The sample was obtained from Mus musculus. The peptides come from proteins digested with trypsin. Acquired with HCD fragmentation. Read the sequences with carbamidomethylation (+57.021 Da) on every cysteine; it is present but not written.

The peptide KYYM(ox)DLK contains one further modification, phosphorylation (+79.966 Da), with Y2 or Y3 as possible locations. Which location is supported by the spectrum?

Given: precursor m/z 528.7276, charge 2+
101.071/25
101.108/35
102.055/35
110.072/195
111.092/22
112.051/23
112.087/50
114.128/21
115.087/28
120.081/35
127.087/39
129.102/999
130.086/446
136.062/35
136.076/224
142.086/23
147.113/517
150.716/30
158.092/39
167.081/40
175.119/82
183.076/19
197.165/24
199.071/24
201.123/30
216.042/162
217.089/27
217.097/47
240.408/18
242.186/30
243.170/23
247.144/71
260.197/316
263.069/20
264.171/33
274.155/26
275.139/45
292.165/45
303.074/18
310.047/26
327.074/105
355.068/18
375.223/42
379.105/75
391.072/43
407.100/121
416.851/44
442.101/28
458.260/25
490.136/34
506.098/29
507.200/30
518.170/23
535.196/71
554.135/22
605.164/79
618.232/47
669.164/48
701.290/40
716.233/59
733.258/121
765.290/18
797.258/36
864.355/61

b2 at 292.165 and y5 at 765.290 can be explained by Y3 but not by Y2. It is on Y3, making the peptide KYY(ph)M(ox)DLK.

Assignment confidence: 99%
What each peak is: 129.102: y1-H2O, 147.113: y1, 130.086: y1-NH3, 260.197: y2, 136.076: imm. Y, 216.042: imm. Y(ph), 733.258: b5-CH4SO, 535.196: b3, 864.355: y6-CH4SO, 669.164: int. YY(ph)M(ox)D, 618.232: b4-CH4SO, 275.139: b2-NH3, 292.165: b2, 375.223: y3, 701.290: y5-CH4SO, 797.258: b5, 101.108: a1, 264.171: a2, 242.186: y2-H2O, 507.200: a3, 506.098: int. Y(ph)M(ox)D, 274.155: b2-H2O, 458.260: y4-CH4SO, 518.170: b3-NH3, 243.170: y2-NH3, 554.135: int. YY(ph)M(ox), 765.290: y5